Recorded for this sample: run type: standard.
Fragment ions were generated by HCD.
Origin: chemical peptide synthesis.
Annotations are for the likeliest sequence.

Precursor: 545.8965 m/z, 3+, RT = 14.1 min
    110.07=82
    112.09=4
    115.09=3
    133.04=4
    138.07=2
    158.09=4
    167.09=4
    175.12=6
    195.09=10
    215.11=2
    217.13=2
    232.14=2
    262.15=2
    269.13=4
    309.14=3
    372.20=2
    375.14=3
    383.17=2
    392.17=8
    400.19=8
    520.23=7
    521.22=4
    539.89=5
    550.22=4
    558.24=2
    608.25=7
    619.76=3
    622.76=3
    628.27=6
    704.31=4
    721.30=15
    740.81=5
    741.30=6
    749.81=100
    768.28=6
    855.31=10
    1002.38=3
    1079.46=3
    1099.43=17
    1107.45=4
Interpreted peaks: 110.07 [imm H], 112.09 [imm R-NH3], 133.04 [imm C(cam)], 158.09 [y1-NH3], 167.09 [a2], 175.12 [y1], 195.09 [b2], 215.11 [y2-NH3], 232.14 [y2], 269.13 [b5++], 309.14 [b6-NH3++], 375.14 [y3-NH3], 392.17 [y3], 400.19 [int(GGER)], 520.23 [b5-NH3], 521.22 [y4], 539.89 [prec-H2O+++], 550.22 [y9++], 558.24 [b10++], 608.25 [y5], 619.76 [y10-NH3++], 622.76 [b11++], 628.27 [y10++], 721.30 [y12++], 740.81 [y13-H2O++], 741.30 [y13-NH3++], 749.81 [y13++], 768.28 [y6], 855.31 [y7], 1002.38 [y8], 1099.43 [y9]
Candidate sequences: {"HGGERPFSC(cam)SEC(cam)GR": "99%"}
Modified residues: carbamidomethylation on C9 and carbamidomethylation on C12
Elemental formula: C64H98N24O23S2
Precursor error: -0.1 ppm
Cleavages seen: 12 of 13
Order taken from the database: G3-E4